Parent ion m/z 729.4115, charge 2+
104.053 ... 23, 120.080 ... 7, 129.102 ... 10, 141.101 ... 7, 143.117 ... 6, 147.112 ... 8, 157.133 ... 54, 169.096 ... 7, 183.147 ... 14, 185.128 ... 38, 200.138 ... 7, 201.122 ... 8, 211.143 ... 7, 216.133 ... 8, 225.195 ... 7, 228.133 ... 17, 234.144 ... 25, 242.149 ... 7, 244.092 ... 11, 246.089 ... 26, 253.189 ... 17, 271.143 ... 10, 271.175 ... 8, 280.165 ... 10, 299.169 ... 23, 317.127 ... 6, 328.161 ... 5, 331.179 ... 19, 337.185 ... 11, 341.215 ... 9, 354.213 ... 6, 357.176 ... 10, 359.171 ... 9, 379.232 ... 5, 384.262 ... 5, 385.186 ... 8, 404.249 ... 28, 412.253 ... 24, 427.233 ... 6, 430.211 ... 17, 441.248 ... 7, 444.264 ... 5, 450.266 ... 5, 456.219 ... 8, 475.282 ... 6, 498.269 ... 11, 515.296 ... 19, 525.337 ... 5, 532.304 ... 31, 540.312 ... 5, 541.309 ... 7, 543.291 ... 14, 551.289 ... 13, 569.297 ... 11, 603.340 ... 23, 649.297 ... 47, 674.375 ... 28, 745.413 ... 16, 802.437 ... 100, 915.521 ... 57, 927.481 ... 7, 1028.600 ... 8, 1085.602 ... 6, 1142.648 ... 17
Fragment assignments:
* 147.11 = y1 +K
* 234.14 = y2 +S
* 404.25 = y4 +GI
* 475.28 = y5 +A
* 532.30 = y6 +G
* 603.34 = y7 +A
* 674.38 = y8 +A
* 745.41 = y9 +A
* 802.44 = y10 +G
* 915.52 = y11 +L
* 1028.60 = y12 +L
* 1142.65 = y14 +GG
* 185.13 = b2 +AL
* 430.21 = b5 +MGG
* 543.29 = b6 +L
* 129.10 = y1-H2O
* 216.13 = y2-H2O
* 157.13 = a2
* 515.30 = a6
* 201.12 = IS internal
* 228.13 = GGL internal
* 242.15 = LGA internal
* 246.09 = MGG internal
* 299.17 = GAGI internal
* 341.22 = GGLL internal
* 359.17 = LMGG internal
* 104.05 = Imm-M
Putative peptide: ALMGGLLGAAAGAGISK
Assignment confidence: almost certain
Theoretical neutral mass: 1456.8072 Da | Matched intensity: 64% | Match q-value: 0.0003 | Precursor neutral mass: 1456.808 Da

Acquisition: Protease for the digest: trypsin. MS used: Q Exactive. Peaks come from MaxQuant's processed lists, in which most multiply charged fragments are given as 1+.